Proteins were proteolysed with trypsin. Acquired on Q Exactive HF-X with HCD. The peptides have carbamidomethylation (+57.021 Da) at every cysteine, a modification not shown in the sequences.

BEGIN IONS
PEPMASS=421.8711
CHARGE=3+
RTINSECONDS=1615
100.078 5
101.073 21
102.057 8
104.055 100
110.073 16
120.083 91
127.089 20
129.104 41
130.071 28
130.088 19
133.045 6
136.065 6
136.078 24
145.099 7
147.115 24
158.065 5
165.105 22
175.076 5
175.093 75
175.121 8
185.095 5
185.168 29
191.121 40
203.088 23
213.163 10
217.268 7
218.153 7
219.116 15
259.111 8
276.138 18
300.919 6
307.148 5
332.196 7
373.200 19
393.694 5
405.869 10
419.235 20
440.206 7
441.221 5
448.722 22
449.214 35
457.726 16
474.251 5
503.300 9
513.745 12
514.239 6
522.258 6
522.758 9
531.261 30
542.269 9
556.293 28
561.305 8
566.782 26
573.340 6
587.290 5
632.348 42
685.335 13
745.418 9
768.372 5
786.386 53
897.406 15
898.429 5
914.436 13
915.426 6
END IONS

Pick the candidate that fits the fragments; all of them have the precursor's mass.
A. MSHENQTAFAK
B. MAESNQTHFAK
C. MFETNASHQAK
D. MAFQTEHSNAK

D, that is, MAFQTEHSNAK.

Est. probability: 0.99
Peak labels: 101.073 is immonium Q, 102.057 is immonium E, 104.055 is immonium M, 110.073 is immonium H, 120.083 is immonium F, 129.104 is y1-H2O, 130.088 is y1-NH3, 147.115 is y1, 175.093 is a2, 191.121 is int. AF-CO, 203.088 is b2, 218.153 is y2, 219.116 is int. AF, 276.138 is int. FQ, 332.196 is y3, 393.694 is y7^2, 419.235 is y4, 448.722 is y8-H2O^2, 449.214 is y8-NH3^2, 457.726 is y8^2, 522.258 is y9-H2O^2, 531.261 is y9^2, 556.293 is y5, 566.782 is y10^2, 685.335 is y6, 768.372 is y7-H2O, 786.386 is y7, 897.406 is y8-NH3, 914.436 is y8